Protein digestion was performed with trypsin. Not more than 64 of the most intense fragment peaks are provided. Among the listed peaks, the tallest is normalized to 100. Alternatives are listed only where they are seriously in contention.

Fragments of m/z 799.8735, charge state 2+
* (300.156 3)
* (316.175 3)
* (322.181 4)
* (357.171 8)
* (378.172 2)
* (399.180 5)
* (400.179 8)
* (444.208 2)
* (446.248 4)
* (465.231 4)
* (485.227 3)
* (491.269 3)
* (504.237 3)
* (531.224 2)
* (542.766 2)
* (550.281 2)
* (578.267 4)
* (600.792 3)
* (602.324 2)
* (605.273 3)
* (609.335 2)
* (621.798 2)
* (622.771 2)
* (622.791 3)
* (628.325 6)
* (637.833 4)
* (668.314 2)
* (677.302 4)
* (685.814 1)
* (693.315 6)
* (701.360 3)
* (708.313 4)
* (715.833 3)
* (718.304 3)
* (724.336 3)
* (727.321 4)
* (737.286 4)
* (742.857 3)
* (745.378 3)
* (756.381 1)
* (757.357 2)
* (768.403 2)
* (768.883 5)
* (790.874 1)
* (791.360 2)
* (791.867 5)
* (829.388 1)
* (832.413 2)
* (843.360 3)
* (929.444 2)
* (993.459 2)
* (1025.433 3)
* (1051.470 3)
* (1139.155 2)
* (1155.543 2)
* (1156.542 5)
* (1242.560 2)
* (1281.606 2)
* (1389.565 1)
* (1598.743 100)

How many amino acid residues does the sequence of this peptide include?
14 residues.

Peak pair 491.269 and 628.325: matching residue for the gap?
Observed difference: 137.056. Matching residue: histidine (H). Residue mass: 137.059.

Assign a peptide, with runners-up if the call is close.
DLQSPETAEHLC(cam)AK
P(correct): 0.99

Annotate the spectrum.
m/z 1598.74: prec
m/z 357.17: b3
m/z 628.33: y5
m/z 465.23: y8²⁺
m/z 677.30: y12-NH3²⁺
m/z 578.27: y10²⁺
m/z 718.30: b13-NH3²⁺
m/z 491.27: y4
m/z 1242.56: y11
m/z 929.44: y8
m/z 444.21: b4
m/z 1155.54: y10
m/z 791.36: prec-NH3²⁺
m/z 621.80: y11²⁺
m/z 378.17: y3
m/z 757.36: y6
m/z 685.81: y12²⁺
m/z 790.87: prec-H2O²⁺

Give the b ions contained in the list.
b3 and b4.

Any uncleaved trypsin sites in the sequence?
No.

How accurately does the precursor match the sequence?
Calculated m/z 799.8776 implies an error of -5.1 ppm.